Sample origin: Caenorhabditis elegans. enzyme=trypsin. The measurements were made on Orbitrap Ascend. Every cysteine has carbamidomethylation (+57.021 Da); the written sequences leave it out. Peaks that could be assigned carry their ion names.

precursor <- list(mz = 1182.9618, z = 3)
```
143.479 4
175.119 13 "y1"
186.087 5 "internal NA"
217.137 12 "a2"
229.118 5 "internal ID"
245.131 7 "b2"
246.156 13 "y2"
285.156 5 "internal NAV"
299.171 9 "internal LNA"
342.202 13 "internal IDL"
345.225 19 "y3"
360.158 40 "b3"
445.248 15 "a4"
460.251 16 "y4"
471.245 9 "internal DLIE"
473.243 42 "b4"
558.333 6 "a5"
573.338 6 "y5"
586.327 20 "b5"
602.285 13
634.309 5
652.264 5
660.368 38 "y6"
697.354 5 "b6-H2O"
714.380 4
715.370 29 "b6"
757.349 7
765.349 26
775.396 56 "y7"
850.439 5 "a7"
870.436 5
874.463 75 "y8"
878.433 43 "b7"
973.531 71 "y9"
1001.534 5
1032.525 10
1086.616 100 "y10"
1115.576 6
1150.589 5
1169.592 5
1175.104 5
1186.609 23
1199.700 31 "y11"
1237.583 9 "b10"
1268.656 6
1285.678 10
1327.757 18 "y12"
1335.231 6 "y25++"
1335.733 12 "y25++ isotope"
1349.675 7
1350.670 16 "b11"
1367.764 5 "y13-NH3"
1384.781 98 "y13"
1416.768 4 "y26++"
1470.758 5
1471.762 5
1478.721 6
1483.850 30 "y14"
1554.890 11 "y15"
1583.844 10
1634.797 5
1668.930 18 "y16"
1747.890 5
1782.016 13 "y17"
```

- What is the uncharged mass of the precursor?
  3545.864 Da, found by subtracting 1.00728 from the m/z and multiplying the difference by 3.

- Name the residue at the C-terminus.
  R = arginine.

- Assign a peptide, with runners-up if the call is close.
  MIDLIEYPDFISNTILNAVGQILVVDSLDVAR
Est. probability: 99%

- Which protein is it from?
  Mitotic chromosome and X-chromosome-associated protein mix-1 (mix-1, Q09591), residues 620 to 651.

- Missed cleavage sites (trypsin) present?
  No missed cleavages.

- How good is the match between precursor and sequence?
  The computed m/z is 1182.9637; the error is therefore -1.6 ppm.